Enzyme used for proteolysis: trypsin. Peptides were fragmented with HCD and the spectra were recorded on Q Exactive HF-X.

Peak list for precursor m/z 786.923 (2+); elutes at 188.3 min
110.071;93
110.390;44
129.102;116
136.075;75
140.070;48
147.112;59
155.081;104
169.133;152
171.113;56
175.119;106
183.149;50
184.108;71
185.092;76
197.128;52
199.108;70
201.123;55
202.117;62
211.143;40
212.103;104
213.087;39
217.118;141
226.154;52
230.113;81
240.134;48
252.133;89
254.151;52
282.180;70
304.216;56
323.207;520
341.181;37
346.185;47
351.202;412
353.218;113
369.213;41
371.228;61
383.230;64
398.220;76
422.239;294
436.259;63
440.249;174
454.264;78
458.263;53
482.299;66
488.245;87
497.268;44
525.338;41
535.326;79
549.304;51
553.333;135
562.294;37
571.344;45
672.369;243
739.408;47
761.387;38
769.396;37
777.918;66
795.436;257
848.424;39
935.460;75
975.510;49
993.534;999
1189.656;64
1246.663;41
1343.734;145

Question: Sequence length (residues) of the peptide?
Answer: Residues: 15.

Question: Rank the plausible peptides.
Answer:
#1 QTPGPVPTPPLPSER | very strong

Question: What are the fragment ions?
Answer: y1 = 175.119; a2 = 202.117; b2-18 = 212.103; b2-17 = 213.087; b2 = 230.113; internal PGP = 252.133; internal GPV = 254.151; internal PGPV = 351.202; y7^2 = 398.220; y4 = 488.245; y9^2 = 497.268; internal PGPVPT = 549.304; b6-18 = 562.294; y13^2 = 672.369; b8-17 = 761.387; precursor-18^2 = 777.918; y7 = 795.436; y9 = 993.534; y11 = 1189.656; y13 = 1343.734

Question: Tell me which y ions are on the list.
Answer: y1, y4, y7, y9, y11 and y13.

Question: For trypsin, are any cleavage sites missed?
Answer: There are none.

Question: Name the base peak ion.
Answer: At m/z 993.534: y9, corresponding to the last 9 residues (PTPPLPSER), charge 1+.

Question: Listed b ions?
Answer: b2.